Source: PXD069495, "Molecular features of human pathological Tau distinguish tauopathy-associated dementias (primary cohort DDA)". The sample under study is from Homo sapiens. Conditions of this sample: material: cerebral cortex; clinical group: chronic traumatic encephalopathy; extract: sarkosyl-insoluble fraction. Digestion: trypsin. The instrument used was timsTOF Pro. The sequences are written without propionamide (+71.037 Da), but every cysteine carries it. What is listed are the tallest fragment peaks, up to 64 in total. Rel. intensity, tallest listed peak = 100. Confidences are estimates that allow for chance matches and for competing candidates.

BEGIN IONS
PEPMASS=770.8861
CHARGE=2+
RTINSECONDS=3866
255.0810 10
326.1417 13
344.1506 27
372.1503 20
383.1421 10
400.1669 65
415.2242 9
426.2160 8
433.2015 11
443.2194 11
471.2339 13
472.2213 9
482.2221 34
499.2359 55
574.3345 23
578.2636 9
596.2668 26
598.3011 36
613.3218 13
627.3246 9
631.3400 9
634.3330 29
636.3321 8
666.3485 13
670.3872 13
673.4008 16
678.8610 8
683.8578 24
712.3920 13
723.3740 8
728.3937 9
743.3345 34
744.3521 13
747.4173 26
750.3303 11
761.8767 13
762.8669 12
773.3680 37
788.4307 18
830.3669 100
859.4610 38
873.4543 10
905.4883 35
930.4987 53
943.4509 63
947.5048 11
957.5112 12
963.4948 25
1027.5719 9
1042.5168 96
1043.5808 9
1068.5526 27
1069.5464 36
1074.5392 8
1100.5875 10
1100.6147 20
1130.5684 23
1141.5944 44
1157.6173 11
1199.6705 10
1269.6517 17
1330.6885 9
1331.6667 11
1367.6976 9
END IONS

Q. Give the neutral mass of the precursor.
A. The calculation (m/z − 1.00728) × 2 returns 1539.758 Da.

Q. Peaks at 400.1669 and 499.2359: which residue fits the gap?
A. The observed gap, 99.0690, agrees with the residue mass of valine (V), 99.0684.

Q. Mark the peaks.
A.
* 383.1421 = b3-NH3
* 400.1669 = b3
* 433.2015 = y3
* 472.2213 = y7++
* 499.2359 = b4
* 578.2636 = y4-H2O
* 596.2668 = y4
* 598.3011 = b5
* 683.8578 = y11++
* 743.3345 = y5
* 761.8767 = p-H2O++
* 830.3669 = y6
* 943.4509 = y7
* 1042.5168 = y8
* 1141.5944 = y9
* 1269.6517 = y10

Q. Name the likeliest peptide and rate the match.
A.
1) CPQVVISFYEER: secure
Looks chimeric with: EGGQVYGTLGGMLTR/2 at m/z 769.89, with b4 372.1503, y6 634.3330, y7 747.4173, y9 905.4883, y10 1068.5526